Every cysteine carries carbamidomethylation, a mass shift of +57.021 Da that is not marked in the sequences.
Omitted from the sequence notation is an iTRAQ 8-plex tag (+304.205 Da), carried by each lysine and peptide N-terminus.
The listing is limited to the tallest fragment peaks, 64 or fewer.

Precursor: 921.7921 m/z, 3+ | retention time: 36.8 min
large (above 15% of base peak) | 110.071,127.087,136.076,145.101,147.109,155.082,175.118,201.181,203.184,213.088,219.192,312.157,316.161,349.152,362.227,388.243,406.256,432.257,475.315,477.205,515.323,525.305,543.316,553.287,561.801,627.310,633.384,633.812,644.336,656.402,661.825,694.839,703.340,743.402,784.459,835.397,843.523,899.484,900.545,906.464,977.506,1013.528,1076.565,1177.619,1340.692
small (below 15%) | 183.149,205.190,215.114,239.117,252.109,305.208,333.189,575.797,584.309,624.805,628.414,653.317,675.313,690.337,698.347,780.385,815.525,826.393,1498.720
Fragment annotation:
175.118 y1
333.189 y3
432.257 y4
644.336 y6
743.402 y7
906.464 y8
977.506 y9
1076.565 y10
1177.619 y11
1340.692 y12
406.256 b1
543.316 b2
656.402 b3
784.459 b4
899.484 b5
1013.528 b6
575.797 b7(2+)
661.825 b9(2+)
215.114 y2-NH3
316.161 y3-NH3
627.310 y6-NH3
525.305 b2-H2O
624.805 b8-NH3(2+)
653.317 b9-NH3(2+)
703.340 b10-H2O(2+)
835.397 b12-H2O(2+)
515.323 a2
628.414 a3
213.088 int(PD)
252.109 int(NH)
312.157 int(VPD)
110.071 imm. H
136.076 imm. Y
First choice: THIQDNHDGTYTVAYVPDVTGR
Confidence in the match: almost certain
Elemental formula: C113[13C]7H183N34[15N]O40
Calculated monoisotopic mass: 2762.3567 Da
Mass error: -0.8 ppm
Intensity explained: 64%
Bonds covered: 18 of 21
Stretches of unproven order: D8-G9, P17-D18, T20-G21

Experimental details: Species sampled: Capra hircus. Sample details: strain: Anhui white goat; material: ovary; itraq mix: prepubertal and pubertal ovaries. Protein digestion was performed with trypsin. Spectra from Q Exactive HF.